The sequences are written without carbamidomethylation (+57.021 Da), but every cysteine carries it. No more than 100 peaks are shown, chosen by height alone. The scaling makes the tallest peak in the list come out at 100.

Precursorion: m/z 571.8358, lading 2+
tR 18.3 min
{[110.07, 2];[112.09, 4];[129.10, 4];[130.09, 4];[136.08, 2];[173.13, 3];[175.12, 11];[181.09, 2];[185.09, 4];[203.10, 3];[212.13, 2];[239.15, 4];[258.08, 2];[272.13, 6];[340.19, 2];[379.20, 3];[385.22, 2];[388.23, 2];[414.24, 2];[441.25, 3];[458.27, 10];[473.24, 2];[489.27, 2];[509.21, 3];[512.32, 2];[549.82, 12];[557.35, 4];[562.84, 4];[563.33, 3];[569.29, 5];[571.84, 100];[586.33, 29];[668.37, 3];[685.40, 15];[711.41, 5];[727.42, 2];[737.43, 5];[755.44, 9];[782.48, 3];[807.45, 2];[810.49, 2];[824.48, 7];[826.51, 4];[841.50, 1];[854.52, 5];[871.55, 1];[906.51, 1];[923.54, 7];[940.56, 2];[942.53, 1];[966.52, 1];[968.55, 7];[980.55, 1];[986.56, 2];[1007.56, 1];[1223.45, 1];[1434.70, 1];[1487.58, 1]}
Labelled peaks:
y1 +R 175.12
y3 +VN 388.23
y4 +T 489.27
y5 +P 586.33
y6 +V 685.40
y7 +R 841.50
y8 +V 940.56
b2 +TT 203.10
b4 +VR 458.27
b5 +V 557.35
b7 +PT 755.44
b8 +V 854.52
b9 +N 968.55
y2-NH3 272.13
y5-NH3 569.29
y6-NH3 668.37
y7-NH3 824.48
y8-NH3 923.54
b2-H2O 185.09
b4-NH3 441.25
b7-H2O 737.43
parent-H2O++ 562.84
parent-NH3++ 563.33
parent++ 571.84
imm. R-NH3 112.09
Peptide candidates:
1) TTVRVPTVNR: 99%
Modifications: none
Formula: C48H87N17O15
Mass error: +0.3 ppm
Explained intensity: 75%
Cleavages seen: 8 of 9
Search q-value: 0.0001
Precursor neutral mass: 1141.657 Da
Order not fixed by the main ion series: none

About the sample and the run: The sample originates from Oryctolagus cuniculus. Experimental condition: strain: paternal line R; material: seminal plasma; extract: 1D SDS-PAGE gel slices, in-gel trypsin digest. The peptides result from digestion with trypsin. The data come from TripleTOF 5600.